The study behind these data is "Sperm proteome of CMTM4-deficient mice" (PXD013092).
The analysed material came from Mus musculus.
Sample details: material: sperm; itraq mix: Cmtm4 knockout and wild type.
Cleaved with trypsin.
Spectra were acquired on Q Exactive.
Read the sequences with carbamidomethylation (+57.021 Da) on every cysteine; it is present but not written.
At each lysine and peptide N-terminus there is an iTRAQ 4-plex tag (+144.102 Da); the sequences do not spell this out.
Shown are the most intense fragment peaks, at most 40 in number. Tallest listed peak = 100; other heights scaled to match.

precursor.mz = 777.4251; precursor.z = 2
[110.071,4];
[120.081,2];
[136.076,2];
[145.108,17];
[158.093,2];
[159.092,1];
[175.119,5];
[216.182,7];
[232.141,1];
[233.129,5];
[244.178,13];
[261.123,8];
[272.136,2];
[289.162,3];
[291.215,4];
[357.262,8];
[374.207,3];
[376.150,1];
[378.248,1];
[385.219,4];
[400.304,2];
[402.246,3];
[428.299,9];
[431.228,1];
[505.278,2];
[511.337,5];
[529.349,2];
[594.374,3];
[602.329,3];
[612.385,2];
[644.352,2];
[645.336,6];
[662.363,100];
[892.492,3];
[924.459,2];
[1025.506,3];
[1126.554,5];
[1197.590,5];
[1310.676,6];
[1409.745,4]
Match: VLATTFDPYLGGR
Estimated probability: 99%
Modified residues: only the fixed ones
Molecular formula: C69[13C]3H112N17[15N]O20
Mass error: -1.0 ppm
Matched intensity: 91%
Bonds covered: 10 of 12
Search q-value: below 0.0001
Protein's organism: Mus musculus
Peak labels: 120.081 imm F | 136.076 imm Y | 145.108 cleaved tag | 158.093 y1-17 | 175.119 y1 | 216.182 a1 | 232.141 y2 | 233.129 internal PY-28 | 244.178 b1 | 261.123 internal PY | 272.136 y3-17 | 289.162 y3 | 357.262 b2 | 374.207 internal PYL | 376.150 internal DPY | 385.219 y4-17 | 400.304 a3 | 402.246 y4 | 428.299 b3 | 431.228 internal PYLG | 511.337 b4-18 | 529.349 b4 | 612.385 b5-18 | 645.336 y6-17 | 662.363 y6 | 892.492 b7 | 924.459 y8 | 1025.506 y9 | 1126.554 y10 | 1197.590 y11 | 1310.676 y12